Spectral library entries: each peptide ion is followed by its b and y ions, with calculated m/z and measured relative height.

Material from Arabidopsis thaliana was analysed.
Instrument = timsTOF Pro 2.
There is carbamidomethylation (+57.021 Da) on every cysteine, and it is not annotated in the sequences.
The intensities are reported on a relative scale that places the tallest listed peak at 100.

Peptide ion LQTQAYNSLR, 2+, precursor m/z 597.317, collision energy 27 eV
(952.485,35)(y8) (851.437,70)(y7) (723.378,63)(y6) (652.341,46)(y5) (489.278,66)(y4) (242.150,100)(b2)

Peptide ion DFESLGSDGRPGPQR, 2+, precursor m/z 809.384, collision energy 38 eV
(1064.464,100)(b10) (1026.508,23)(y10) (851.342,26)(b8) (767.427,68)(y7) (736.315,58)(b7) (649.283,54)(b6) (554.305,54)(y5)

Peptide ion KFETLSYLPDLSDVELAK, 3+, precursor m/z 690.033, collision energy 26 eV
(1194.604,44)(b10) (1086.568,20)(y10) (989.515,54)(y9) (982.524,44)(b8) (874.488,49)(y8) (869.440,44)(b7) (869.433,25)(b15^2) (761.404,28)(y7)
(706.377,43)(b6) (600.330,68)(y11^2) (543.787,100)(y10^2)

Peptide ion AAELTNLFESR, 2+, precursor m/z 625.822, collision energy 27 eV
(1108.563,48)(y9) (979.521,56)(y8) (866.437,79)(y7) (860.451,69)(b8) (765.389,31)(y6) (713.383,100)(b7) (651.346,91)(y5) (538.262,88)(y4)
(486.256,97)(b5) (391.194,86)(y3) (272.124,65)(b3) (262.151,58)(y2)

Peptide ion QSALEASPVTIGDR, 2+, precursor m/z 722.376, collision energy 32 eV
(1228.653,40)(y12) (1157.616,42)(y11) (1044.532,73)(y10) (915.489,85)(y9) (844.452,100)(y8) (757.420,80)(y7) (687.331,96)(b7) (287.135,61)(b3)

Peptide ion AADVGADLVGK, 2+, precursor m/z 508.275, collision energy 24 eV
(944.505,27)(y10) (873.468,54)(y9) (758.441,59)(y8) (659.372,100)(y7) (602.351,5)(y6) (531.314,19)(y5) (357.177,57)(b4) (258.108,35)(b3)

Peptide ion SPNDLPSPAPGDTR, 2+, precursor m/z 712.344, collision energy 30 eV
(1148.522,46)(b12) (1010.527,64)(y10) (897.442,75)(y9) (808.384,71)(b8) (800.390,31)(y8) (713.358,100)(y7) (711.331,72)(b7) (545.268,45)(y5)
(527.246,64)(b5) (414.162,65)(b4) (276.167,58)(y2)

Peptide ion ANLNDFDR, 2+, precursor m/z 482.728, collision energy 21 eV
(779.368,22)(y6) (675.310,7)(b6) (666.284,100)(y5) (552.241,86)(y4) (437.214,88)(y3)

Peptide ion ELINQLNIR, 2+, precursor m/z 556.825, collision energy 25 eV
(983.600,63)(y8) (870.516,56)(y7) (757.432,100)(y6) (643.389,25)(y5) (515.330,53)(y4) (402.246,43)(y3) (288.203,85)(y2)

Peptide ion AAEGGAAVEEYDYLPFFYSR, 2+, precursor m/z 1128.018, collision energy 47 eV
(1628.727,34)(y12) (1499.684,45)(y11) (1439.633,28)(b14) (1207.578,56)(y9) (1092.551,52)(y8) (1048.458,57)(b11) (929.488,59)(y7) (885.395,70)(b10)
(816.404,71)(y6) (756.352,80)(b9) (719.351,40)(y5) (627.310,54)(b8) (572.283,58)(y4) (528.241,24)(b7) (425.214,60)(y3) (386.167,100)(b5)

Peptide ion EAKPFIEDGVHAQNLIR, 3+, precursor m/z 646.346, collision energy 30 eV
(1122.601,16)(y10) (1007.574,24)(y9) (904.494,23)(y16^2) (851.485,23)(y7) (815.430,28)(b7) (804.928,64)(y14^2) (756.402,44)(y13^2) (714.426,32)(y6)
(647.825,31)(b12^2) (643.389,23)(y5) (626.326,56)(y11^2) (573.303,31)(b5) (561.804,100)(y10^2) (543.777,58)(b10^2) (504.291,46)(y9^2) (426.246,54)(y7^2)

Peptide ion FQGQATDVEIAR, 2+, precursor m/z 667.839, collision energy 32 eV
(1059.543,100)(y10) (1002.521,35)(y9) (874.463,49)(y8) (847.394,36)(b8) (803.426,53)(y7) (702.378,33)(y6) (587.351,23)(y5) (532.251,54)(b5)
(488.283,55)(y4) (461.214,65)(b4) (333.156,77)(b3) (276.134,47)(b2)

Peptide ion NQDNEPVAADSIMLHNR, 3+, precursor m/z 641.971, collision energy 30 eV
(1323.684,34)(y12) (1141.476,31)(b11) (1056.526,20)(y9) (985.488,61)(y8) (870.461,53)(y7) (868.380,68)(b8) (841.402,83)(y15^2) (783.888,67)(y14^2)
(783.429,46)(y6) (670.345,56)(y5) (662.346,46)(y12^2) (601.221,52)(b5) (564.285,59)(y10^2) (539.305,75)(y4) (528.766,64)(y9^2) (472.179,62)(b4)
(435.734,100)(y7^2) (426.221,64)(y3) (358.136,88)(b3) (289.162,65)(y2)